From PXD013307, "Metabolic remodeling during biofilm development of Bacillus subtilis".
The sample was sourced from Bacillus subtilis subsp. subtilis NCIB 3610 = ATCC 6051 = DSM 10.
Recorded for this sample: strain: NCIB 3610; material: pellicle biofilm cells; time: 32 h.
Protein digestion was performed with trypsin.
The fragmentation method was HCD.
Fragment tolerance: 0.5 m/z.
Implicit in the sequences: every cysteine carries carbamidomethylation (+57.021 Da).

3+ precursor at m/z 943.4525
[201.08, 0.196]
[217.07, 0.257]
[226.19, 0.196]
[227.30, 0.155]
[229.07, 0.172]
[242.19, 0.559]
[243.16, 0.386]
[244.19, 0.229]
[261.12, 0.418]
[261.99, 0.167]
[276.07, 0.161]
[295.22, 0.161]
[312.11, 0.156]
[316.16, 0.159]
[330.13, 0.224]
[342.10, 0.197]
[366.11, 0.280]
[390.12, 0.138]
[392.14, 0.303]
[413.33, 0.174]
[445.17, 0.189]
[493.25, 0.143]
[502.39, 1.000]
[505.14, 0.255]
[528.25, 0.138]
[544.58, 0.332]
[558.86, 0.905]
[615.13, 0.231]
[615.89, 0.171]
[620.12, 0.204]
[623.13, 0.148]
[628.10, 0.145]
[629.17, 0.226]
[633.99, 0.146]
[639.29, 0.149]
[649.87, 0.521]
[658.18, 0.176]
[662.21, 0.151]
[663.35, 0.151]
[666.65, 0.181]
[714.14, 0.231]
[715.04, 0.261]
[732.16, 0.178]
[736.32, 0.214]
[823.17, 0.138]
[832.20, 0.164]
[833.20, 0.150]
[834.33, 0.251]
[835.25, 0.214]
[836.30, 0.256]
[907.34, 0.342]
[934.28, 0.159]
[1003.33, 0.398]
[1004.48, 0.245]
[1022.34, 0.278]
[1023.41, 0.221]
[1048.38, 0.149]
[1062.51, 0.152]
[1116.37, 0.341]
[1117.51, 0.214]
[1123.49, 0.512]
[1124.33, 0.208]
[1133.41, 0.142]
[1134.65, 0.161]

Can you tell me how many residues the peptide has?
A total of 25 residues.

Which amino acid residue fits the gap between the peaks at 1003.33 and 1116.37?
They sit 113.04 apart, and that matches leucine or isoleucine (L/I) (residue mass 113.08).

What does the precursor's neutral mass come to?
2827.336 Da, obtained as 3 × (m/z − 1.00728).

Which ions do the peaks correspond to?
261.12 = y2 +NK; 392.14 = y3 +M; 505.14 = y4 +L; 620.12 = y5 +D; 836.30 = y7 +SE; 907.34 = y8 +A; 1022.34 = y9 +D; 1123.49 = y10 +T; 366.11 = b3 +M(ox)FA; 662.21 = b6 +KPA; 1003.33 = b9 +PED; 502.39 = b9++; 1116.37 = b10 +I; 558.86 = b10++; 649.87 = b12-H2O++; 1004.48 = b9 isotope; 1023.41 = y9 isotope; 1117.51 = b10 isotope; 1124.33 = y10 isotope

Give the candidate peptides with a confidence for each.
M(ox)FAKPAPEDIISELFTDASEDLMNK, 99%

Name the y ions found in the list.
y2, y3, y4, y5, y7, y8, y9 and y10.